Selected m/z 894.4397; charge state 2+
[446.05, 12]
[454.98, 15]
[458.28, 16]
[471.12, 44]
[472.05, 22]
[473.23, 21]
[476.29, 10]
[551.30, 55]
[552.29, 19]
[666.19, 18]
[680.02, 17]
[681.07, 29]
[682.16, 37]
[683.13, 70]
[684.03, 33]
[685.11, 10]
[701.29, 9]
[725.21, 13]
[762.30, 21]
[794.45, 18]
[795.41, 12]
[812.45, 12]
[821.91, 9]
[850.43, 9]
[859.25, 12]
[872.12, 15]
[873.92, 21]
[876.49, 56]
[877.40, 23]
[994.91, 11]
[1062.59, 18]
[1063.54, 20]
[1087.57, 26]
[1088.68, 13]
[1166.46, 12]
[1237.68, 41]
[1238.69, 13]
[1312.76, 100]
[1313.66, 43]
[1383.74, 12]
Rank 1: SYGPAPGAGHVQDYGALK (prob. 90%)
Modified residues: none
Molecular formula: C80H118N22O25
Precursor error: +0.6 ppm
Bonds covered: 6 of 17
Species: Homo sapiens
Precursor neutral mass: 1786.865 Da
What each peak is: {"y5": 551.30, "y6": 666.19, "y7": 794.45, "y10": 1087.57, "y13": 1312.76, "y14": 1383.74, "b5": 476.29, "b8": 701.29, "b13": 1237.68, "y8-NH3": 876.49, "b5-H2O": 458.28, "y5 iso1": 552.29, "y10 iso1": 1088.68, "b13 iso1": 1238.69, "y13 iso1": 1313.66}

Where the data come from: The analysed material came from Homo sapiens. Sample details: strain: HEK293T; material: cells; extract: anti-Flag affinity purification eluate, in-gel tryptic digest. Protein digestion was performed with trypsin. Note that the data were acquired on Orbitrap Fusion Lumos with CID fragmentation. Low-resolution MS/MS; allow 0.5 m/z on fragment masses.